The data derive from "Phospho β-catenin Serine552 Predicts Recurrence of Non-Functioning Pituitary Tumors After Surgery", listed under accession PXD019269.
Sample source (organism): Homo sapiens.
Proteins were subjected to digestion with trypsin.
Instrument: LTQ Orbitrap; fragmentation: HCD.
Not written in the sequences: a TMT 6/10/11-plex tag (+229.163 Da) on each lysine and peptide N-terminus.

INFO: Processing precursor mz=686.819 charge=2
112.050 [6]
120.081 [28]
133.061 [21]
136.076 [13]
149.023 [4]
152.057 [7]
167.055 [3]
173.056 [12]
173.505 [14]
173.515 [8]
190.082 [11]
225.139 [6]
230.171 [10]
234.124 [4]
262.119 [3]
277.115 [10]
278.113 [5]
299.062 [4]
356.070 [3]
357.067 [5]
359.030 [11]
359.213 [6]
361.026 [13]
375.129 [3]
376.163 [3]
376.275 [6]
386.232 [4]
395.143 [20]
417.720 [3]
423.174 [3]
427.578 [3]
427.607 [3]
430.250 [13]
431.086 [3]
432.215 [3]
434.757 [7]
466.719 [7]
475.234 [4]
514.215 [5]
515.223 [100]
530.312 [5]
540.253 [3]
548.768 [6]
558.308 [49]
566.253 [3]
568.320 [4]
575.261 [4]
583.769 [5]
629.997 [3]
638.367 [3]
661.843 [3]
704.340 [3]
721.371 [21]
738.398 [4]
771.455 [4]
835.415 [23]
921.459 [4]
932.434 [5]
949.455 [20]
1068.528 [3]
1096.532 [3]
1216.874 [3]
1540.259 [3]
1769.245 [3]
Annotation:
* 133.061 = y1 +N
* 190.082 = y2 +G
* 277.115 = y3 +S
* 359.213 = b1 +E
* 430.250 = b2 +A
* 558.308 = b3 +Q
* 721.371 = b4 +Y
* 835.415 = b5 +N
* 949.455 = b6 +N
* 1096.532 = b7 +F
* 173.056 = y2-NH3
* 704.340 = b4-NH3
* 932.434 = b6-NH3
* 530.312 = a3
* 921.459 = a6
* 1068.528 = a7
* 234.124 = int(NF-CO)
* 262.119 = int(NF)
* 278.113 = int(YN)
* 376.163 = int(NNF)
* 120.081 = imm F
* 136.076 = imm Y
* 230.171 = cleaved tag
Candidates, best first: {"EAQYNNFSGN": "confident"}
Modifications: only the fixed ones; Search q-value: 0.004; Source protein: Secretory carrier-associated membrane protein 4 (SCAMP4, Q969E2); Observed mass: 1371.623 Da